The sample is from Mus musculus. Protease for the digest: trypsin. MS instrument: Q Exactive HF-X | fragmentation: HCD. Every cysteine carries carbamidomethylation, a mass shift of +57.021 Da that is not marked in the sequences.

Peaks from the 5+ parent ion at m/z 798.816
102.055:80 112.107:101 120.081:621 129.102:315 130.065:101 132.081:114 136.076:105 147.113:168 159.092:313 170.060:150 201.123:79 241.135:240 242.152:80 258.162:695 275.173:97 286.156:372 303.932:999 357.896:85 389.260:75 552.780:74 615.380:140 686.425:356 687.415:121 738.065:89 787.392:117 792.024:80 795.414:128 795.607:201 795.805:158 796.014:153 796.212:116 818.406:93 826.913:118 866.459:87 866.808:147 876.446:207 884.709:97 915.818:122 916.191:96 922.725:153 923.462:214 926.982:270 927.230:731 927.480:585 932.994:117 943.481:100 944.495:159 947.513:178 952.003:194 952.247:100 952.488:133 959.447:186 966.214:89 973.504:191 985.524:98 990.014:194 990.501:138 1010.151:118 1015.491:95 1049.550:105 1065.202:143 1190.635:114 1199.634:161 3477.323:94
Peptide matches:
1) WVTAKEEDLSSFSIADLKDLSSHQLNEFLAQVLQK [good, 90%]
Modified residues: none | Explained intensity: 36% | Bond coverage: 12 of 34 | Protein's organism: Mus musculus | Neutral mass: 3989.044 Da
Fragment assignments:
102.055 80 immonium E
112.107 101 ?
120.081 621 immonium F
129.102 315 y1-H2O
130.065 101 ?
132.081 114 ?
136.076 105 ?
147.113 168 y1
159.092 313 immonium W
170.060 150 ?
201.123 79 ?
241.135 240 ?
242.152 80 ?
258.162 695 a2
275.173 97 y2
286.156 372 b2
303.932 999 ?
357.896 85 ?
389.260 75 ?
552.780 74 ?
615.380 140 y5
686.425 356 y6
687.415 121 ?
738.065 89 ?
787.392 117 ?
792.024 80 ?
795.414 128 parent-NH3^5
795.607 201 ?
795.805 158 ?
796.014 153 ?
796.212 116 ?
818.406 93 ?
826.913 118 ?
866.459 87 y23+++
866.808 147 ?
876.446 207 ?
884.709 97 ?
915.818 122 ?
916.191 96 ?
922.725 153 ?
923.462 214 ?
926.982 270 ?
927.230 731 ?
927.480 585 ?
932.994 117 ?
943.481 100 ?
944.495 159 y25+++
947.513 178 ?
952.003 194 ?
952.247 100 ?
952.488 133 ?
959.447 186 b8
966.214 89 ?
973.504 191 y26+++
985.524 98 y17++
990.014 194 ?
990.501 138 ?
1010.151 118 ?
1015.491 95 b27+++
1049.550 105 y18++
1065.202 143 ?
1190.635 114 y21-NH3++
1199.634 161 ?
3477.323 94 ?